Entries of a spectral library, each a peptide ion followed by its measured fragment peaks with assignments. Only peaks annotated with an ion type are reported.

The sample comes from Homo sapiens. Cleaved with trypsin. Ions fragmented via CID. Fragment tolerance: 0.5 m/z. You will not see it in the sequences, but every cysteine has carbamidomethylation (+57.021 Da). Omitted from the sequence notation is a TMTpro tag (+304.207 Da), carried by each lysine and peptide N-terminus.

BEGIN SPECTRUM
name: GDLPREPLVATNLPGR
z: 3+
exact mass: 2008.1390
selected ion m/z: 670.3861
mass,norm. int. [%],Annotation
477.20,73,b2
590.19,10,b3
661.79,18,y12^2+
710.84,9,y13^2+
728.38,9,y7
729.35,4,y7 13C
767.38,100,y14^2+
784.91,10,b12^2+
827.47,8,y8
828.44,5,y8 13C
840.93,9,b13^2+
918.00,7,b15^2+
1037.58,14,y10
1038.59,9,y10 13C
1166.54,5,y11
END SPECTRUM
Reliability: 98%

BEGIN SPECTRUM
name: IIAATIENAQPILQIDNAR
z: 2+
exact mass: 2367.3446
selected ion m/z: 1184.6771
mass,norm. int. [%],Annotation
360.22,13,y3
418.28,34,b1
531.40,29,b2
602.40,30,b3
673.47,29,b4
674.43,15,b4 13C
716.36,17,y6
756.46,16,b5-H2O
774.49,22,b5
775.51,14,b5 13C
829.47,20,y7
830.46,12,y7 13C
869.64,27,b6-H2O
870.58,15,b6-H2O 13C
887.52,11,b6
1016.66,35,b7
1017.68,26,b7 13C
1039.60,100,y9
1112.64,14,b8-H2O
1130.65,20,b8
1150.61,19,y10-NH3
1151.58,13,y10-NH3 13C
1167.60,39,y10
1168.62,28,y10 13C
1201.73,25,b9
1238.62,14,y11
1329.79,66,b10
1352.74,24,y12
1464.69,13,y13-NH3
1481.74,27,y13
1594.80,12,y14
1695.91,15,y15
1950.96,11,y18
END SPECTRUM
Reliability: 99%